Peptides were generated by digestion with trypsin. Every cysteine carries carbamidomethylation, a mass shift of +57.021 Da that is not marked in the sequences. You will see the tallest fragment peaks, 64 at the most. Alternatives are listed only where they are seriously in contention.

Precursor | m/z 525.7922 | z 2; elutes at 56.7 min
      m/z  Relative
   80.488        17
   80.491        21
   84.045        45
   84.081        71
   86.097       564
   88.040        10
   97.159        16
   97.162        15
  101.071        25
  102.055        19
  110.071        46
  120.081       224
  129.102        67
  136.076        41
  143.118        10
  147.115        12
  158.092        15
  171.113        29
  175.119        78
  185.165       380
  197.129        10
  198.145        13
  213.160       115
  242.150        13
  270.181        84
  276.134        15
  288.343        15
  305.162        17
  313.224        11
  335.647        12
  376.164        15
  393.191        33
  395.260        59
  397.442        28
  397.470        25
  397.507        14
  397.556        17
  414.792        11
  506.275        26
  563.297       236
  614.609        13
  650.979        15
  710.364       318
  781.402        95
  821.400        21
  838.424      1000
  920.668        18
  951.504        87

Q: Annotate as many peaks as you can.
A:
86.097	Imm-L/I
120.081	Imm-F
143.118	internal-LG-CO
158.092	y1-NH3
171.113	internal-LG
175.119	y1
185.165	a2
213.160	b2
242.150	internal-LGA
270.181	b3
276.134	internal-GAF
376.164	y3-NH3
393.191	y3
506.275	y4
563.297	y5
710.364	y6
781.402	y7
821.400	y8-NH3
838.424	y8
951.504	y9

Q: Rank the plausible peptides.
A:
1) VLGAFGLSMR - very strong, 99%

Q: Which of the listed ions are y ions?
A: y1, y3, y4, y5, y6, y7, y8 and y9.

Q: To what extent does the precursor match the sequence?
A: Error +0.6 ppm vs. calculated m/z 525.7919.

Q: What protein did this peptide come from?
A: Transformer-2-related (G4VMJ2), residues 119 to 128.

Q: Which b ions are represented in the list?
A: b2 and b3.